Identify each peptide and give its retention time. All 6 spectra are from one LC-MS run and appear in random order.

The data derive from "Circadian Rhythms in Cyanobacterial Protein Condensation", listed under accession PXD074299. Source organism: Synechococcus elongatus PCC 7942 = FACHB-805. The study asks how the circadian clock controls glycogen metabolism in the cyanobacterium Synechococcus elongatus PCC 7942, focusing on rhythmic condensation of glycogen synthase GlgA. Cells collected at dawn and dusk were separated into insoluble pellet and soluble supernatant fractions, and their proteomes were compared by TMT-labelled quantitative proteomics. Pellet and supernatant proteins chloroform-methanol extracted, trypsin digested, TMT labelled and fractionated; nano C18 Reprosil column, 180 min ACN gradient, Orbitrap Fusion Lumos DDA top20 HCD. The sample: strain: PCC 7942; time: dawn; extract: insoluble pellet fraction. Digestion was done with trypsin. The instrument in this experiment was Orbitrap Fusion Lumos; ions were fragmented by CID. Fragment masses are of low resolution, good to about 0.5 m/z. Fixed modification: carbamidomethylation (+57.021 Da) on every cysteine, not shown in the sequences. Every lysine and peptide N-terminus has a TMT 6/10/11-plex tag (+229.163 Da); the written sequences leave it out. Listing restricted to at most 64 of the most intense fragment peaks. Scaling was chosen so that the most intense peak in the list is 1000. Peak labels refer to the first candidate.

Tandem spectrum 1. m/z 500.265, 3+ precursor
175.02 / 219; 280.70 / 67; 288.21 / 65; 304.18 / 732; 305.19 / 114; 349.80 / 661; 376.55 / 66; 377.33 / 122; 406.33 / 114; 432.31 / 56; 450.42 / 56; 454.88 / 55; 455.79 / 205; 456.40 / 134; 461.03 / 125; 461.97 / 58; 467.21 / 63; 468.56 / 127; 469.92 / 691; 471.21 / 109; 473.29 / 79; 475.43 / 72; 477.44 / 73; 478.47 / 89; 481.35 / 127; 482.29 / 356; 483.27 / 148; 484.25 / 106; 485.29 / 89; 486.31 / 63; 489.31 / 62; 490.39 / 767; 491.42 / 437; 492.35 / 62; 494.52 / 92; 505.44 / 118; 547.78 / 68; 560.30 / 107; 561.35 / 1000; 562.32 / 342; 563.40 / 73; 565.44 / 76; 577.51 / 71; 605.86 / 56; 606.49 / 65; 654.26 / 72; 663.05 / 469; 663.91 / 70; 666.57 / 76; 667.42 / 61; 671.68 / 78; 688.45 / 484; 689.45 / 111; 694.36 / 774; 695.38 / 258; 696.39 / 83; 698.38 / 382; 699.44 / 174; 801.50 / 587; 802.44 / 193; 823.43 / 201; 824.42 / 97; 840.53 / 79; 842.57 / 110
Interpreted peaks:
- 561.35: y5
- 490.39: y4
- 469.92: b7++
- 349.80: y6++
- 801.50: b6
- 688.45: b5
- 663.05: b11++
- 698.38: y6
- 562.32: y5 iso1
- 802.44: b6 iso1
- 699.44: y6 iso1
- 377.33: y3
- 505.44: b8++
- 406.33: y7++
- 689.45: b5 iso1
- 560.30: b4
- 494.52: prec-H2O+++
- 473.29: y4-NH3
- 475.43: a3
- 432.31: b2
Likeliest peptide: DSAGQIHALSDR, 0.99
Retention time: 57.1 min

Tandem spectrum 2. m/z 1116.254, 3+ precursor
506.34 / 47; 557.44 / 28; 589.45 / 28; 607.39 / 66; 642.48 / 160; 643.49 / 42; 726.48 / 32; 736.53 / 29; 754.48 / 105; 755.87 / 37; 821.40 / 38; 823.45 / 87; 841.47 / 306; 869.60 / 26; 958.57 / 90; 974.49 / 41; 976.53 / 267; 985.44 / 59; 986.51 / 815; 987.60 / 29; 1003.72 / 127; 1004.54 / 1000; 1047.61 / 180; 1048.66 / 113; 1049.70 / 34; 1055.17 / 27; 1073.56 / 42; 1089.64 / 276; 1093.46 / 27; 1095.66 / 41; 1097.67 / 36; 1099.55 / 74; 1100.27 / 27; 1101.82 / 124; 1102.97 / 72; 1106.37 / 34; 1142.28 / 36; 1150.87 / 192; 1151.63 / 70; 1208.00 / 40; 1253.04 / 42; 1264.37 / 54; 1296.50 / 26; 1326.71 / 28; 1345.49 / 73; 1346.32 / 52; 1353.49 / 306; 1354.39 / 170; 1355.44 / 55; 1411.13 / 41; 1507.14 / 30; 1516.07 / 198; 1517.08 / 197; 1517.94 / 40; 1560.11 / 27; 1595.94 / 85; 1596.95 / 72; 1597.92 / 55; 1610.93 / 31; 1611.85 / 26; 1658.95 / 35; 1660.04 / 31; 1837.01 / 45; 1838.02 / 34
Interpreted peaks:
- 1353.49: y24++
- 1516.07: y27++
- 1150.87: b19++
- 1047.61: y9
- 642.48: b4
- 1048.66: y9 iso1
- 1345.49: b22++
- 985.44: b8
- 1837.01: y16
- 643.49: b4 iso1
- 1095.66: b9-H2O
- 821.40: y7
- 1610.93: y14
- 1296.50: y23++
- 1611.85: y14 iso1
Likeliest peptide: SPLDNSAAQQLRPETIAYDLIYTPSPTR, 0.99
Retention time: 86.2 min

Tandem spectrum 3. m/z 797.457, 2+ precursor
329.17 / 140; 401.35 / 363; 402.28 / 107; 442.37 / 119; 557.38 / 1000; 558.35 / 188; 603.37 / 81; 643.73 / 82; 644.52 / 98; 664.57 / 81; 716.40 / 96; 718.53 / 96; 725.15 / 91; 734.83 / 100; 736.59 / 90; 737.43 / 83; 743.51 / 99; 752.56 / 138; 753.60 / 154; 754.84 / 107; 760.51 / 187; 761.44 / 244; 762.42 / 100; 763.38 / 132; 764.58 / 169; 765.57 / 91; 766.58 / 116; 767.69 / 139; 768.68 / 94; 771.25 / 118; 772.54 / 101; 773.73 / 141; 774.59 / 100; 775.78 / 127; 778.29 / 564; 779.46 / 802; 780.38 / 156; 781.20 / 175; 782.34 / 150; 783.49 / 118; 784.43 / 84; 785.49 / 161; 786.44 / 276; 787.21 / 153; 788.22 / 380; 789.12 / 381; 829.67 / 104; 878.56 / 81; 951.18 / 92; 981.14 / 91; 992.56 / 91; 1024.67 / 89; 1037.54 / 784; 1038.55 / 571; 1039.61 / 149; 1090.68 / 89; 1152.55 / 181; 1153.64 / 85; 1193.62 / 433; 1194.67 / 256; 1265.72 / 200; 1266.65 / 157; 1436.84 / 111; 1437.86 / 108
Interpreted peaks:
- 557.38: b3
- 1037.54: y9
- 1038.55: y9 iso1
- 1193.62: b9
- 788.22: prec-H2O++
- 401.35: y3
- 786.44: y7-NH3
- 1194.67: b9 iso1
- 1265.72: y11
- 558.35: b3 iso1
- 1152.55: y10
- 785.49: y7-H2O
- 1266.65: y11 iso1
- 329.17: b1
- 763.38: a5
- 442.37: b2
- 644.52: b4
- 716.40: y6
- 1153.64: y10 iso1
- 878.56: b6
- 603.37: y5
Likeliest peptide: VLDSFSLSDLLR, 0.99
Retention time: 98.3 min

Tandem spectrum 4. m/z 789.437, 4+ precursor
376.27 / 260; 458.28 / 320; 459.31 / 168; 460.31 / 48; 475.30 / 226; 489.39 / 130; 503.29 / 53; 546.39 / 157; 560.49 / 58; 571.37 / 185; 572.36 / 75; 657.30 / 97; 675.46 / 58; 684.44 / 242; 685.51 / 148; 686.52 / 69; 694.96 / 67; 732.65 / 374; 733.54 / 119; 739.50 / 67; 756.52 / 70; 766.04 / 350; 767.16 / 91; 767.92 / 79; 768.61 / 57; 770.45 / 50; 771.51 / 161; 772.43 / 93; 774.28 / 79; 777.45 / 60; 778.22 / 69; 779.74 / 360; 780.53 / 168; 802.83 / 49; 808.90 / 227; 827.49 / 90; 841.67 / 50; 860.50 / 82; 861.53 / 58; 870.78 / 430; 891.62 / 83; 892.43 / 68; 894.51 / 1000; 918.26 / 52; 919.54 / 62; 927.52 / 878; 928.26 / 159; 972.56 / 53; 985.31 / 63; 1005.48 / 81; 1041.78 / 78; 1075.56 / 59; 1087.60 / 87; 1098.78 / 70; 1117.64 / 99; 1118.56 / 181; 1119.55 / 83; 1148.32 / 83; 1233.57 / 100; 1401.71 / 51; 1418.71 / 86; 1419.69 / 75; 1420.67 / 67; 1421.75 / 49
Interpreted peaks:
- 894.51: b24+++
- 927.52: b25+++
- 870.78: b23+++
- 732.65: y5
- 766.04: b20+++
- 458.28: y2-NH3
- 376.27: y1
- 475.30: y2
- 546.39: y3
- 733.54: y5 iso1
- 657.30: b17+++ or y4-H2O
- 827.49: b22+++
- 1148.32: b20++
- 860.50: y6
- 1041.78: b18++
- 1098.78: b19++
- 739.50: b12++
- 985.31: b17++
- 777.45: b5-NH3
- 675.46: y4
- 861.53: y6 iso1
- 841.67: b14++
Likeliest peptide: RLSHAGLVDDALGFTGEINVQGEAVK, 0.99
Retention time: 78.9 min

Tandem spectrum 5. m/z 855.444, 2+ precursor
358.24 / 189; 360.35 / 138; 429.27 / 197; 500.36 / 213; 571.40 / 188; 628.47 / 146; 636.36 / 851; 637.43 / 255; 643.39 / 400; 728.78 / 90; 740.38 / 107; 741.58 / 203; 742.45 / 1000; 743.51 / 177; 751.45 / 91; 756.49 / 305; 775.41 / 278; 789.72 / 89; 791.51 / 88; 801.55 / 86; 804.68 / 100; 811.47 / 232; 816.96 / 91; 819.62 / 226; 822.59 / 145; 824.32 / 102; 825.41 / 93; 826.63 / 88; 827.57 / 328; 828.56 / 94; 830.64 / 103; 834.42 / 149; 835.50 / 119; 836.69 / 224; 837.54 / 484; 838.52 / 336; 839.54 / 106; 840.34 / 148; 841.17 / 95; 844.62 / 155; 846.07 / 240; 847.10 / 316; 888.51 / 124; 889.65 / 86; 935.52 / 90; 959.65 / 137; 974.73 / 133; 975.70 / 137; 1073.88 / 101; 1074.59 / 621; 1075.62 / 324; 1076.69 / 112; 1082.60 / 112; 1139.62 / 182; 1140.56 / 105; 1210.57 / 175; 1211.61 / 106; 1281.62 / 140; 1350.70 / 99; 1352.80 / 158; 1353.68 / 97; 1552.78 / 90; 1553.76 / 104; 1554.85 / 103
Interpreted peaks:
- 636.36: y5
- 1074.59: b9
- 1075.62: b9 iso1
- 775.41: b6
- 637.43: y5 iso1
- 500.36: b3
- 429.27: b2
- 358.24: b1
- 571.40: b4
- 1139.62: y10
- 1210.57: y11
- 1352.80: y13
- 628.47: b5
- 1281.62: y12
- 360.35: y3
- 959.65: b8
- 888.51: b7
- 1082.60: y9
- 1211.61: y11 iso1
- 1140.56: y10 iso1
- 1350.70: b11
- 1353.68: y13 iso1
- 751.45: y6
- 935.52: y8
- 889.65: b7 iso1
Likeliest peptide: QAAAGFLADFEANR, 0.99
Retention time: 82.7 min

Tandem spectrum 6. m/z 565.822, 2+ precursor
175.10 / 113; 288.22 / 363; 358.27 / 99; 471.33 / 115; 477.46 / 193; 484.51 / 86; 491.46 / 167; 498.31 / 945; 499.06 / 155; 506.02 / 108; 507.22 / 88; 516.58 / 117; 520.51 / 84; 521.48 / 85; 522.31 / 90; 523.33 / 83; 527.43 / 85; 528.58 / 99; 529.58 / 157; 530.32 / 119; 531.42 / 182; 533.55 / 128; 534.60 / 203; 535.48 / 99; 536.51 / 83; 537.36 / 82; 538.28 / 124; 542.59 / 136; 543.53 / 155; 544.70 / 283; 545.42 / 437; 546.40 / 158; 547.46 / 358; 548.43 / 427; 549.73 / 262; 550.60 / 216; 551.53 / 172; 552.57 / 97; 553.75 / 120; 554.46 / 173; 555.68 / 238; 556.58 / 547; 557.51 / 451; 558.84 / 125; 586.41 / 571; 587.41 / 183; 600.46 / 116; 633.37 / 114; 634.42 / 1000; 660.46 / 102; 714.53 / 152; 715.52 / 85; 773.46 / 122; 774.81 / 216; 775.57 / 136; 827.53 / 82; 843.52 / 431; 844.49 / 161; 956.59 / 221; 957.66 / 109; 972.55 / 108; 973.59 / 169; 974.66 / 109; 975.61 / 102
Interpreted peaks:
- 586.41: b3
- 556.58: prec-H2O++
- 545.42: y4
- 843.52: b5
- 288.22: y2
- 956.59: b6
- 587.41: b3 iso1
- 844.49: b5 iso1
- 546.40: y4 iso1
- 714.53: b4
- 773.46: y6
- 471.33: b2
- 175.10: y1
- 957.66: b6 iso1
- 660.46: y5
- 358.27: b1
- 715.52: b4 iso1
Likeliest peptide: QLDQELR, 0.98
Retention time: 60.6 min